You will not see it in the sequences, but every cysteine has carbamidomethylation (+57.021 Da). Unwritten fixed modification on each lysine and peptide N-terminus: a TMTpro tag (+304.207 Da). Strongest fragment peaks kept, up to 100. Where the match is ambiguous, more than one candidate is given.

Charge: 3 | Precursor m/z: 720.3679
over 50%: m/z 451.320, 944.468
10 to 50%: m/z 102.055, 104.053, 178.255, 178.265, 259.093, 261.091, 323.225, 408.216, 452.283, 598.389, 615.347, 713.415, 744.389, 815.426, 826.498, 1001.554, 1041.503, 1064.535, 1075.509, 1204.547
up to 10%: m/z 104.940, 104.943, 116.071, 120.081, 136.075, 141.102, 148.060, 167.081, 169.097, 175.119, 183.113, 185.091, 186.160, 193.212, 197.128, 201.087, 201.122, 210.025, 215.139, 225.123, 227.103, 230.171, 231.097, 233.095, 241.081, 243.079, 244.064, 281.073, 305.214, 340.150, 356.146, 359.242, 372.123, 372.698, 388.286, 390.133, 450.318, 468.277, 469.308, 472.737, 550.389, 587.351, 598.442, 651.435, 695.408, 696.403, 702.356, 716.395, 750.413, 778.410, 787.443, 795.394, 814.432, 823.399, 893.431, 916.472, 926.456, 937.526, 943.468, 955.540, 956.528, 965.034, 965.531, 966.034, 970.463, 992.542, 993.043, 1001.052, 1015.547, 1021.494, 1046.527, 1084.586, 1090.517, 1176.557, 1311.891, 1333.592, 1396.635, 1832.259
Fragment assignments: y1 +K = 451.320, y2 +F = 598.389, y3 +D = 713.415, y4 +L = 826.498, y5 +E = 955.540, y6 +E = 1084.586, b1 +F = 452.283, b2 +Y = 615.347, b3 +E = 744.389, b4 +A = 815.426, b5 +E = 944.468, b6 +M = 1075.509, b7 +E = 1204.547, b8 +E = 1333.592, y3-H2O = 695.408, y5-H2O = 937.526, b5-H2O = 926.456, a2 = 587.351, a3 = 716.395, a5 = 916.472, a7 = 1176.557, int(EA) = 201.087, int(EE-CO) = 231.097, int(EM-CO) = 233.095, int(EE-H2O) = 241.081, int(EM-H2O) = 243.079, int(EE) = 259.093, int(EM) = 261.091, int(EME-H2O) = 372.123, int(EME) = 390.133, imm(E) = 102.055, imm(M) = 104.053, imm(F) = 120.081, imm(Y) = 136.075, intact tag = 305.214
Best hit: FYEAEMEELDFK
Confidence: very high
Monoisotopic mass: 2158.0790 Da
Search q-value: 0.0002
Neutral mass: 2158.082 Da
Stretches of unproven order: none

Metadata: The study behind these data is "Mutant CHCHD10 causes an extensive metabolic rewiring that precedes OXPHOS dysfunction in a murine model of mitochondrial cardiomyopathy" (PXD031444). The sample was obtained from Mus musculus. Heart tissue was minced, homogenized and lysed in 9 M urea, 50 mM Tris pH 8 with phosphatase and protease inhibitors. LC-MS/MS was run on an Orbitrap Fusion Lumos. Recorded for this sample: material: heart. Digestion enzyme: trypsin. The mass spectrometer used was Orbitrap Fusion Lumos, with HCD as the fragmentation method.